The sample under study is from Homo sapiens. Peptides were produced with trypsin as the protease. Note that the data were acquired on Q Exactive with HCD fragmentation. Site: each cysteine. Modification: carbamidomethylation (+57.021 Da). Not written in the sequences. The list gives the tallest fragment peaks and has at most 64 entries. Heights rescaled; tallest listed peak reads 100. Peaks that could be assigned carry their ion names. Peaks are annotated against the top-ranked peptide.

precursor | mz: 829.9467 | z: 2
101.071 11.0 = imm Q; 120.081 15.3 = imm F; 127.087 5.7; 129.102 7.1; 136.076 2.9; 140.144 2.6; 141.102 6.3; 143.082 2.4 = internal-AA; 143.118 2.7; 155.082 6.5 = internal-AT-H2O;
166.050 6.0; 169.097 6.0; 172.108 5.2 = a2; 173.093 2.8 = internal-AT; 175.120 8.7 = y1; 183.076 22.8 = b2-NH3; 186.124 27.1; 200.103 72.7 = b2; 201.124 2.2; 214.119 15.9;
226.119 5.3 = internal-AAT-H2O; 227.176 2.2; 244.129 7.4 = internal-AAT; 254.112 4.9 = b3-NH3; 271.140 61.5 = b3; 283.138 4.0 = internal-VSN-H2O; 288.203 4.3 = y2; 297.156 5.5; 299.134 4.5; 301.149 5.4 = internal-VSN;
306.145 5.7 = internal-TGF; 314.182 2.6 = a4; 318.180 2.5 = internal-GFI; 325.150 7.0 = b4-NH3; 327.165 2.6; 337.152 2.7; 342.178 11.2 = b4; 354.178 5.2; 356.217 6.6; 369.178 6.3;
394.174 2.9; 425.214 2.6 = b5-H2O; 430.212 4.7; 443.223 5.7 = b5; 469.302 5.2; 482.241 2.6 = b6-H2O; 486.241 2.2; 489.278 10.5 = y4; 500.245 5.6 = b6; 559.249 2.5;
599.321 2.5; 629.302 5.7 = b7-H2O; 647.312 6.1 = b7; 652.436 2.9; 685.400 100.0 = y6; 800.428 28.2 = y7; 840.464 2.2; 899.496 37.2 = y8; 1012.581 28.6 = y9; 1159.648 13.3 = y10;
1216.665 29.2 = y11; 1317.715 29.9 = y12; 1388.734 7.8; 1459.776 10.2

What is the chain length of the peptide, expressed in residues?
16 amino acid residues.

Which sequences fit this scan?
AQAATGFIVDPVSNLR (0.99)